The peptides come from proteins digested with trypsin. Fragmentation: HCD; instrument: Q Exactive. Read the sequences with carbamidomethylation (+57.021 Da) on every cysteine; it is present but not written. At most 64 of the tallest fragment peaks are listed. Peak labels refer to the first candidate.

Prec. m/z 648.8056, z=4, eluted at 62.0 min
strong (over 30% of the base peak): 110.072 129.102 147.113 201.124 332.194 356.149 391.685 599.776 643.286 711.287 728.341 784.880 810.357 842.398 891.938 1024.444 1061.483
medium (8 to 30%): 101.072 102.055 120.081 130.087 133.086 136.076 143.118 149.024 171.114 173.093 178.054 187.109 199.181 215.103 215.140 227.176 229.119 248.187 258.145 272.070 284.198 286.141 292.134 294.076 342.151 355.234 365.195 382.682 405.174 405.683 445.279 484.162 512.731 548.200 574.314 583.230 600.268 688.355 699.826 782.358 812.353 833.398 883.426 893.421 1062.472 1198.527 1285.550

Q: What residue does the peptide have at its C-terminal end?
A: The residue is lysine (K).

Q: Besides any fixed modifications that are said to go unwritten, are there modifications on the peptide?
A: None to report.

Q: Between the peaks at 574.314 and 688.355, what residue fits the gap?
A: The difference is 114.041, which corresponds to asparagine (N), residue mass 114.043.

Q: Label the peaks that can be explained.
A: 147.113 [y1], 332.194 [y3], 445.279 [y4], 574.314 [y5], 688.355 [y6], 1061.483 [y9], 1198.527 [y10], 599.776 [y10²⁺], 1285.550 [y11], 643.286 [y11²⁺], 699.826 [y12²⁺], 728.341 [y13²⁺], 784.880 [y14²⁺], 842.398 [y15²⁺], 891.938 [y16²⁺], 365.195 [b3], 711.287 [b6], 356.149 [b6²⁺], 810.357 [b7], 405.683 [b7²⁺], 1024.444 [b9], 512.731 [b9²⁺], 129.102 [y1-H2O], 130.087 [y1-NH3], 258.145 [y2-NH3], 833.398 [y15-H2O²⁺], 883.426 [y16-NH3²⁺], 782.358 [a7], 143.118 [LG-CO internal], 171.114 [LG internal], 187.109 [VD-CO internal], 201.124 [IS internal], 215.103 [VD internal], 229.119 [EV internal], 284.198 [LGI internal], 286.141 [DLG internal], 484.162 [HGCE internal], 101.072 [imm. Q], 102.055 [imm. E], 110.072 [imm. H]

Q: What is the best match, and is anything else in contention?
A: VQHGCEVVDLGISHDEENELGQK, probability 99%